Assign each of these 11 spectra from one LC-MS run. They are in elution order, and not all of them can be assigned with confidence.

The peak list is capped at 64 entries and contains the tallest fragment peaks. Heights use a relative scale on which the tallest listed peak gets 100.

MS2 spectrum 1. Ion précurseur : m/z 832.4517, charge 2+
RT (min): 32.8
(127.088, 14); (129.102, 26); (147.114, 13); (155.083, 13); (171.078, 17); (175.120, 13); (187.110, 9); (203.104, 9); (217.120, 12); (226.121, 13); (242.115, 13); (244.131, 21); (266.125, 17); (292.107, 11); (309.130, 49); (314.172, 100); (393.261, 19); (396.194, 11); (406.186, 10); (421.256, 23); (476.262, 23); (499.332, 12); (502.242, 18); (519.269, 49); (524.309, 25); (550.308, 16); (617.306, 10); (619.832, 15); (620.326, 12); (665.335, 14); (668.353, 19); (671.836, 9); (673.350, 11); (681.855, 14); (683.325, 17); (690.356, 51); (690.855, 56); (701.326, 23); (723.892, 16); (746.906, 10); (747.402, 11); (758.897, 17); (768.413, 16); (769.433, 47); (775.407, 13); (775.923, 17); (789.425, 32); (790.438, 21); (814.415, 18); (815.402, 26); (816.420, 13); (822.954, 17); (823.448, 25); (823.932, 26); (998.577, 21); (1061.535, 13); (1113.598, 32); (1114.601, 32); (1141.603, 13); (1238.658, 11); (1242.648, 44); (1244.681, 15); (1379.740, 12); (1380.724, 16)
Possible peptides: {"LGIHEDTQNRPALAK as its M+1 isotope": "99%"}
Modified residues: none
Backbone bonds with an ion: 8 of 14
Fragment ions: 147.11 -> y1, 499.33 -> y5, 998.58 -> y9, 1113.60 -> y10, 1242.65 -> y11, 690.36 -> y12(2+), 746.91 -> y13(2+), 775.41 -> y14(2+), 421.26 -> b4, 550.31 -> b5, 665.34 -> b6, 758.90 -> b14(2+), 129.10 -> y1-18, 681.86 -> y12-17(2+), 393.26 -> a4, 822.95 -> precursor-18(2+), 823.45 -> precursor-17(2+), 690.86 -> y12(2+) 13C, 747.40 -> y13(2+) 13C, 1114.60 -> y10 13C

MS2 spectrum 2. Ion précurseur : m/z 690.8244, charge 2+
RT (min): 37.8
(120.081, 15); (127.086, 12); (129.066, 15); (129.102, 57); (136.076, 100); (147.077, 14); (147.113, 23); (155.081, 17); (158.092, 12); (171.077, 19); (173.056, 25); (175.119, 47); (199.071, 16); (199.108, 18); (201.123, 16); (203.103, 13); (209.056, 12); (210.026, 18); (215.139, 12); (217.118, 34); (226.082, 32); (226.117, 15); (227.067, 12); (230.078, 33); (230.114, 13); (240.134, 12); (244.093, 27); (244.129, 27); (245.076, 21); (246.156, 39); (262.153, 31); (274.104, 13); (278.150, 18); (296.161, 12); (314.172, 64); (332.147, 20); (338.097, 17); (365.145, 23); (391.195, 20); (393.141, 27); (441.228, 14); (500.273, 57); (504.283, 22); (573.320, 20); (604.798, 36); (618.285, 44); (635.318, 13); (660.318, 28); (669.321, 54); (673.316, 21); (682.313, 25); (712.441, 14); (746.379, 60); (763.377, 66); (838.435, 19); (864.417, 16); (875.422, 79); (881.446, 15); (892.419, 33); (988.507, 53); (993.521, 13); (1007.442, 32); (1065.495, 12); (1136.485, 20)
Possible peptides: {"(carb)-EGYLEKNEEAR": "90%"}
Modified residues: carbamylation on the N-terminus
Precursor mass error: +1.8 ppm
Backbone bonds with an ion: 8 of 10
Fragment ions: 175.12 -> y1, 246.16 -> y2, 618.29 -> y5, 746.38 -> y6, 875.42 -> y7, 988.51 -> y8, 604.80 -> y10(2+), 173.06 -> b1, 230.08 -> b2, 393.14 -> b3, 158.09 -> y1-17, 365.15 -> a3, 682.31 -> precursor-17(2+), 136.08 -> imm. Y

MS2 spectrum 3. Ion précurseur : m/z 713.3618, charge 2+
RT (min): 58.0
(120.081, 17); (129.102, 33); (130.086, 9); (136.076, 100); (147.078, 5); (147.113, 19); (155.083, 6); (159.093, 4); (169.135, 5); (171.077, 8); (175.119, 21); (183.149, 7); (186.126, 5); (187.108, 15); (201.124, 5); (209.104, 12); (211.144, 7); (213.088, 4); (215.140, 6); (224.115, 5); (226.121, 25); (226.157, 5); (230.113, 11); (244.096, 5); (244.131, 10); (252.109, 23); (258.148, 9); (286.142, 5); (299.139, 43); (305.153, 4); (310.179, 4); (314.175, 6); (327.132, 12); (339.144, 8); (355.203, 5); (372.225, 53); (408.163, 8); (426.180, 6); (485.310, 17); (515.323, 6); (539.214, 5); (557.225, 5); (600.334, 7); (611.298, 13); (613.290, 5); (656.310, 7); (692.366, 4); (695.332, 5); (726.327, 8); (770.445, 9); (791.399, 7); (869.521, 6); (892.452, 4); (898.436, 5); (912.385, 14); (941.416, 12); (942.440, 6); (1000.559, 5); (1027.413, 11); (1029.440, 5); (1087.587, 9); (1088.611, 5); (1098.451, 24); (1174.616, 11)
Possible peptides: {"(carb)-AHSSMVGVELPQK": "90%"}
Modified residues: carbamylation on the N-terminus
Precursor mass error: +0.6 ppm
Backbone bonds with an ion: 8 of 12
Fragment ions: 147.11 -> y1, 372.23 -> y3, 485.31 -> y4, 770.45 -> y7, 869.52 -> y8, 1000.56 -> y9, 1087.59 -> y10, 1174.62 -> y11, 252.11 -> b2, 339.14 -> b3, 426.18 -> b4, 557.23 -> b5, 941.42 -> b9, 129.10 -> y1-18, 130.09 -> y1-17, 258.15 -> y2-17, 355.20 -> y3-17, 408.16 -> b4-18, 539.21 -> b5-18, 224.12 -> a2, 286.14 -> int GVE

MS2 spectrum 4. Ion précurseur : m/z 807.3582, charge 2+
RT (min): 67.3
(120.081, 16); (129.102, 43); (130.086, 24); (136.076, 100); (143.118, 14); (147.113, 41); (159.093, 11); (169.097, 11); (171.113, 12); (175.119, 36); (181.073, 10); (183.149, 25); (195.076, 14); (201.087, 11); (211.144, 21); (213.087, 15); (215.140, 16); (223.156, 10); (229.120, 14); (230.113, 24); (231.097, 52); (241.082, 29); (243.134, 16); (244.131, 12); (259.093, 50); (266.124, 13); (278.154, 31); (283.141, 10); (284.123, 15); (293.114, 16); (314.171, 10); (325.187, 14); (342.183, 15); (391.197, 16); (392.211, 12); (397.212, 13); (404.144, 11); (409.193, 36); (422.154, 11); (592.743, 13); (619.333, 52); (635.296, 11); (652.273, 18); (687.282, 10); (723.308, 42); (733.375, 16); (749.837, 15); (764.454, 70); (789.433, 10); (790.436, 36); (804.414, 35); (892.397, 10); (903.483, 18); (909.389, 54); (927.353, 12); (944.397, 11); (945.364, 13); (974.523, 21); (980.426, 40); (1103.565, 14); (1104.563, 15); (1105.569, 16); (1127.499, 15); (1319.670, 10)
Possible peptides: {"LDSGNFAWASEGCTR": "99%"}
Modified residues: none
Precursor mass error: +4.9 ppm
Backbone bonds with an ion: 7 of 14
Fragment ions: 175.12 -> y1, 652.27 -> y6, 723.31 -> y7, 909.39 -> y8, 980.43 -> y9, 1127.50 -> y10, 229.12 -> b2, 120.08 -> imm. F, 159.09 -> imm. W

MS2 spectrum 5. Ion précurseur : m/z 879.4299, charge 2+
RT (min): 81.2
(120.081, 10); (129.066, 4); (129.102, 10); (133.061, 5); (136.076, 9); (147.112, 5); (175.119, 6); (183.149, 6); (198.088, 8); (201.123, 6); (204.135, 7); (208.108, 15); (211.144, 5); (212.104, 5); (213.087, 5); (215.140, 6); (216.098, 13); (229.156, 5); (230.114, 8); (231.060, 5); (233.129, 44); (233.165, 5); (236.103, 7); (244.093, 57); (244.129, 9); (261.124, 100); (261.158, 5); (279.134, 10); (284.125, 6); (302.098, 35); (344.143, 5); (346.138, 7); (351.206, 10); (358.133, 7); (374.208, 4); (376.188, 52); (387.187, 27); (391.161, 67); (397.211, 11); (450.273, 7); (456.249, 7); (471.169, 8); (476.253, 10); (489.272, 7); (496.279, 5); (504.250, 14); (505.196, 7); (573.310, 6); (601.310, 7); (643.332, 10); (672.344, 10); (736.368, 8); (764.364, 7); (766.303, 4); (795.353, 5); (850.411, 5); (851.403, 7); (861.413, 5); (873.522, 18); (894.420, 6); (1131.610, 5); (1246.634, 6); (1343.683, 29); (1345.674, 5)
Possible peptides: {"AN(deam)DIPDEEPNLVVFGK": "90%"}
Modified residues: deamidation on N2
Precursor mass error: -3.8 ppm
Backbone bonds with an ion: 9 of 15
Fragment ions: 147.11 -> y1, 204.14 -> y2, 351.21 -> y3, 450.27 -> y4, 873.52 -> y8, 1131.61 -> y10, 1246.63 -> y11, 1343.68 -> y12, 672.34 -> y12(2+), 302.10 -> b3, 129.10 -> y1-18, 120.08 -> imm. F

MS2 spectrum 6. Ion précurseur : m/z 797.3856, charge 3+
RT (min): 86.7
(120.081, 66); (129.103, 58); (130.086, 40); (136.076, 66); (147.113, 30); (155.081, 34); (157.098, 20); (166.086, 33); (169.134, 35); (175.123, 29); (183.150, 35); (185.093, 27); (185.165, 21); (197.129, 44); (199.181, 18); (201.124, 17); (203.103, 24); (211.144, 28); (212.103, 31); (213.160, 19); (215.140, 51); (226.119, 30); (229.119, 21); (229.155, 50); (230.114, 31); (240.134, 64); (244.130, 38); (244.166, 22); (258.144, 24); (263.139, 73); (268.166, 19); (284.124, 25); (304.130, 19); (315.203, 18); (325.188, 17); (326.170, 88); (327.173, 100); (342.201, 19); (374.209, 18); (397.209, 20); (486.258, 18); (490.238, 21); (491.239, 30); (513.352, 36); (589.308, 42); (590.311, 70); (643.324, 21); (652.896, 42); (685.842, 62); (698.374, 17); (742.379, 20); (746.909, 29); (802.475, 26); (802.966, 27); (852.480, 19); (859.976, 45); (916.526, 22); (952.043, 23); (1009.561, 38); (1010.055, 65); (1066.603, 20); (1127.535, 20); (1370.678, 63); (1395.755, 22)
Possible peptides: {"TTSDC(cam)EVIIPLYMEHGIDAPK as its M+1 isotope": "90%"}
Modified residues: carbamidomethylation on C5
Backbone bonds with an ion: 6 of 20
Fragment ions: 147.11 -> y1, 244.17 -> y2, 315.20 -> y3, 1370.68 -> y12, 685.84 -> y12(2+), 742.38 -> y13(2+), 203.10 -> b2, 129.10 -> y1-18, 130.09 -> y1-17, 490.24 -> y9-18(2+), 185.09 -> b2-18, 136.08 -> imm. Y

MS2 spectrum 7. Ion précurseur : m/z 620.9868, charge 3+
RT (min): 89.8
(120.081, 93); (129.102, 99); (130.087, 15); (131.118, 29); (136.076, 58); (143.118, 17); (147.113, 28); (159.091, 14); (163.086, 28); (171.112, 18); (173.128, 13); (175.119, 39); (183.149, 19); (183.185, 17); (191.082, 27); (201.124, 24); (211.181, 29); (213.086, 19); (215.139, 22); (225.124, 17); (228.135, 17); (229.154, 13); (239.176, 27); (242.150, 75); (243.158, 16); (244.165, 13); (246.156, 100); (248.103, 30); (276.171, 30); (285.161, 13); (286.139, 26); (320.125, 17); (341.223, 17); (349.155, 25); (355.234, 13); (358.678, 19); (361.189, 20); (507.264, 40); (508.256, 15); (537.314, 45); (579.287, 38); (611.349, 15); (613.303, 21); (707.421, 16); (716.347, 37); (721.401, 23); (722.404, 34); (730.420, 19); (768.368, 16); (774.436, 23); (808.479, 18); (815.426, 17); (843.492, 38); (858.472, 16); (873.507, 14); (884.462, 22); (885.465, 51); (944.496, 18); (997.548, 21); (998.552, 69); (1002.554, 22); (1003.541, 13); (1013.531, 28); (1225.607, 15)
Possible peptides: {"(carb)-FGIFKPDPTVHFADAR": "90%"}
Modified residues: carbamylation on the N-terminus
Precursor mass error: +3.6 ppm
Backbone bonds with an ion: 11 of 15
Fragment ions: 175.12 -> y1, 246.16 -> y2, 579.29 -> y5, 716.35 -> y6, 358.68 -> y6(2+), 815.43 -> y7, 507.26 -> y9(2+), 1225.61 -> y11, 613.30 -> y11(2+), 191.08 -> b1, 248.10 -> b2, 361.19 -> b3, 508.26 -> b4, 163.09 -> a1, 120.08 -> imm. F

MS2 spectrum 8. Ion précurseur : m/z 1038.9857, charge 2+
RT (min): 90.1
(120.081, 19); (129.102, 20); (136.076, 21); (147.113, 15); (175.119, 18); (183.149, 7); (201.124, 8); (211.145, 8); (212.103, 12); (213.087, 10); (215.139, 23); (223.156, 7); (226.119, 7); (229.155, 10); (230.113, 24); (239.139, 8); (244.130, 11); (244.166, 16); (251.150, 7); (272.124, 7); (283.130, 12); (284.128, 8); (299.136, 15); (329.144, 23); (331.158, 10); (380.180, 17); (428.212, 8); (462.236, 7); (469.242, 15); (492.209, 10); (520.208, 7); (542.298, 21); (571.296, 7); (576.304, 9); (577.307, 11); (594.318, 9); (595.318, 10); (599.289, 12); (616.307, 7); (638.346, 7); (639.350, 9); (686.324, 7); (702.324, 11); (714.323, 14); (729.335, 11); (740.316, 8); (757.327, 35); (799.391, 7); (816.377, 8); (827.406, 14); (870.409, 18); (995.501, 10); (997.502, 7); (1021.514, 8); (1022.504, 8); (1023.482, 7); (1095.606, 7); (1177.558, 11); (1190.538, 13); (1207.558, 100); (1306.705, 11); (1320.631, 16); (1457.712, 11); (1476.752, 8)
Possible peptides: {"(carb)-DIGYQHIPFFNC(cam)PNSPK": "85%"}
Modified residues: carbamylation on the N-terminus and carbamidomethylation on C12
Precursor mass error: +2.2 ppm
Backbone bonds with an ion: 11 of 16
Fragment ions: 147.11 -> y1, 244.17 -> y2, 542.30 -> y5, 702.32 -> y6, 816.38 -> y7, 1207.56 -> y10, 1320.63 -> y11, 1457.71 -> y12, 272.12 -> b2, 329.14 -> b3, 492.21 -> b4, 757.33 -> b6, 870.41 -> b7, 129.10 -> y1-18, 428.21 -> y4-17, 1190.54 -> y10-17, 244.13 -> a2, 729.34 -> a6, 183.15 -> int IP-28, 211.15 -> int IP, 212.10 -> int PN, 223.16 -> int HI-28, 251.15 -> int HI, 299.14 -> int PNS, 462.24 -> int IGYQ, 120.08 -> imm. F, 136.08 -> imm. Y

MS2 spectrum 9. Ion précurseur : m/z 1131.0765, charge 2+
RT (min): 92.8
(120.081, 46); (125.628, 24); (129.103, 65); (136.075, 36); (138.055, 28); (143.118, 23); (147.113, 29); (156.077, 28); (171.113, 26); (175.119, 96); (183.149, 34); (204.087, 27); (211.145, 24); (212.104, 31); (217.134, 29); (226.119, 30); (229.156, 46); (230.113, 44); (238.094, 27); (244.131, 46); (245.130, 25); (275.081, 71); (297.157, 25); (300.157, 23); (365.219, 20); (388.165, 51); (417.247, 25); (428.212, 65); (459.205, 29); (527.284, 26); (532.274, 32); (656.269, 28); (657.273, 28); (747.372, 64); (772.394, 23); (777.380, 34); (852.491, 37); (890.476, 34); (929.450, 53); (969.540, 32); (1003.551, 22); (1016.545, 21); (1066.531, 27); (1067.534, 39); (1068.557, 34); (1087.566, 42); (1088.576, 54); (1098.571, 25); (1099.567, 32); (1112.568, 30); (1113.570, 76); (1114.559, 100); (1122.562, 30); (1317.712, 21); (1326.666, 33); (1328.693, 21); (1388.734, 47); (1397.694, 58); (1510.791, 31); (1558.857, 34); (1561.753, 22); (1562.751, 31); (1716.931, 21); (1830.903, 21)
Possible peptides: {"AVEFATMLANNEGGPLIDLER as its M+1 isotope": "99%"}
Modified residues: none
Backbone bonds with an ion: 10 of 20
Fragment ions: 175.12 -> y1, 417.25 -> y3, 532.27 -> y4, 969.54 -> y9, 1098.57 -> y10, 1326.67 -> y12, 1397.69 -> y13, 1510.79 -> y14, 171.11 -> b2, 300.16 -> b3, 143.12 -> a2, 212.10 -> int GGP, 120.08 -> imm. F, 1099.57 -> y10 13C

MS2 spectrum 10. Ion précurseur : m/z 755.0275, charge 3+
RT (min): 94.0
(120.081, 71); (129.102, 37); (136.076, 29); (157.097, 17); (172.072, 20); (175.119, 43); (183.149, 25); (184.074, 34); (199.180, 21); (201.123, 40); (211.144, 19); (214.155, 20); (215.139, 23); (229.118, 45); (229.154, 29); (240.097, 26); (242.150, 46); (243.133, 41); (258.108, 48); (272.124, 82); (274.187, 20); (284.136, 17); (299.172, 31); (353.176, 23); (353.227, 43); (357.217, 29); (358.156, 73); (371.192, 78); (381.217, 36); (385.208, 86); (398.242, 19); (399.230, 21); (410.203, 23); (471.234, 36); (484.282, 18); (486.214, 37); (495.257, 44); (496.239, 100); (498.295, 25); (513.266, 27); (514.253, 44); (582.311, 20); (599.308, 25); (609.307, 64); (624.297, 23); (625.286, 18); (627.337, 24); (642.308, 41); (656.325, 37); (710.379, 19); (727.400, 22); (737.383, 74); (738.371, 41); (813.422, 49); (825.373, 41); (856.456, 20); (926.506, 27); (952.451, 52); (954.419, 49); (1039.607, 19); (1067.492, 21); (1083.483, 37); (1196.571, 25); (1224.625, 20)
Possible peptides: none found

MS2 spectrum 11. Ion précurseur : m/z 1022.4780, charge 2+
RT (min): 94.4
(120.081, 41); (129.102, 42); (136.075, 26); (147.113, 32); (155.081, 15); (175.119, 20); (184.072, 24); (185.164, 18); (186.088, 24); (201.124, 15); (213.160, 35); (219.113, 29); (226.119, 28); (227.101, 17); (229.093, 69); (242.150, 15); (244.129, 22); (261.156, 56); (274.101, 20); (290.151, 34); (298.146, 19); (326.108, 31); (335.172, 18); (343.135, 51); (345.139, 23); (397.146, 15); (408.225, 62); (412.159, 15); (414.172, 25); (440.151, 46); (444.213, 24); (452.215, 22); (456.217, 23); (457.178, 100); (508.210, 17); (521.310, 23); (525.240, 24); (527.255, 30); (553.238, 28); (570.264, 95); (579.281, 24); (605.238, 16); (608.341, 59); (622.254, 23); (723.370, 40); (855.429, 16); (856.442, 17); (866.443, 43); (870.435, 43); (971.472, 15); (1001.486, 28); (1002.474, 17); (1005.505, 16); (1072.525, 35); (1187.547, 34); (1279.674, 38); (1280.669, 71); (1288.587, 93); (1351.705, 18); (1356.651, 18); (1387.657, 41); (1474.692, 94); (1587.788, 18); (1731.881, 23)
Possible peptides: {"(carb)-ANNNLSVTDAMFDSLFNK": "40%"}
Fragment ions: 147.11 -> y1, 261.16 -> y2, 408.23 -> y3, 521.31 -> y4, 608.34 -> y5, 723.37 -> y6, 870.44 -> y7, 1001.49 -> y8, 1072.53 -> y9, 1187.55 -> y10, 1288.59 -> y11, 1387.66 -> y12, 1474.69 -> y13, 1587.79 -> y14, 229.09 -> b2, 343.14 -> b3, 457.18 -> b4, 570.26 -> b5, 129.10 -> y1-18, 244.13 -> y2-17, 326.11 -> b3-17, 440.15 -> b4-17, 553.24 -> b5-17, 201.12 -> int LS, 456.22 -> int NNNL, 120.08 -> imm. F

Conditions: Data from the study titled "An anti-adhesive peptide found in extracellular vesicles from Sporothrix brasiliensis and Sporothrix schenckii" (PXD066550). Species: Sporothrix sp. Peptides were generated by digestion with trypsin. Fragmentation: HCD; instrument: Orbitrap Exploris 480.